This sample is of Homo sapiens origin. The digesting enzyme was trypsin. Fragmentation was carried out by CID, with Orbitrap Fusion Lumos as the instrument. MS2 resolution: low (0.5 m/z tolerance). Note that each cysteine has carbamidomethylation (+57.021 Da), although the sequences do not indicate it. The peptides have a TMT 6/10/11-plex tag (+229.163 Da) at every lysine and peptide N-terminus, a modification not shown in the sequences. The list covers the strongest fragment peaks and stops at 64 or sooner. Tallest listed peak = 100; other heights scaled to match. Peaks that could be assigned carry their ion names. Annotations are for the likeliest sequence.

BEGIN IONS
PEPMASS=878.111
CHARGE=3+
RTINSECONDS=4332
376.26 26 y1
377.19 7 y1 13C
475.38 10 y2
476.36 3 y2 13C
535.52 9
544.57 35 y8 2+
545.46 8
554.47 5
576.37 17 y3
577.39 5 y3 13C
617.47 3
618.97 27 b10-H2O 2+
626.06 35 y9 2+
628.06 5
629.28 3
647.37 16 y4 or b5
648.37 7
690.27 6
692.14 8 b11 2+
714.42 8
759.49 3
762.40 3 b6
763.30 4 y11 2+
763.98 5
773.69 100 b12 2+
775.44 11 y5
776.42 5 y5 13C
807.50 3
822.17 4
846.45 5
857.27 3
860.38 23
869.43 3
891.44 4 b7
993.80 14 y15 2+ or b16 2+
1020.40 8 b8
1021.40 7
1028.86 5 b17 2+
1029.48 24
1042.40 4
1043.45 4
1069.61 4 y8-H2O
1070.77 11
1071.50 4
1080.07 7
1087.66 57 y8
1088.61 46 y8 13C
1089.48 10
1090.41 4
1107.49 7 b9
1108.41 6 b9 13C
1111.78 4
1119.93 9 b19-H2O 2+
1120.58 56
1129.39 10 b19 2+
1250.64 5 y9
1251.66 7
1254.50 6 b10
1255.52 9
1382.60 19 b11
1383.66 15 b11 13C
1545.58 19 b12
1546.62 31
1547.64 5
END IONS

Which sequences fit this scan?
GSSSVDEESFQYPSQQATVK, probability 99%

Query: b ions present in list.
b6, b7, b8, b9, b10, b11, b12, b17 and b19.

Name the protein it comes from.
HMG domain-containing protein 4 (HMGXB4, Q9UGU5), residues 202 to 221.

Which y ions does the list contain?
y1, y2, y3, y5, y8, y9 and y11.